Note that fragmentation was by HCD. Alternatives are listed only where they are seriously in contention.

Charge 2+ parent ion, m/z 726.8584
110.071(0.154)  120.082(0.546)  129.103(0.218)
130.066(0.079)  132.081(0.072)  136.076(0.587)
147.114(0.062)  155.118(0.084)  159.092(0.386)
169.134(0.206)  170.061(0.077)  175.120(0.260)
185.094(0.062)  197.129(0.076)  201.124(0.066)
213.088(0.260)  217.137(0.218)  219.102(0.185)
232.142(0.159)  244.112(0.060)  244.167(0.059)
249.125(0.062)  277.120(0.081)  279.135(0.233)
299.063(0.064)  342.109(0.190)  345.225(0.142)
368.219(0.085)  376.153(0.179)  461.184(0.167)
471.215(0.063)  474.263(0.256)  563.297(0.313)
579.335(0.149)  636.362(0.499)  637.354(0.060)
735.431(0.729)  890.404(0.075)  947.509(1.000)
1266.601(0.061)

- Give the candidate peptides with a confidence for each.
  WDGFPDVGPHIGR
Posterior probability: 99%

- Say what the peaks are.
  y9 = 947.509, y7 = 735.431, Imm-F = 120.082, y6 = 636.362, Imm-W = 159.092, internal PD = 213.088, y1 = 175.120, y9(2+) = 474.263, y2 = 232.142, Imm-H = 110.071, y5 = 579.335, y3 = 345.225, y7(2+) = 368.219, internal PD-28 = 185.094

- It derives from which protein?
  Neuropilin-1 (NRP1, O14786), residues 214 to 226.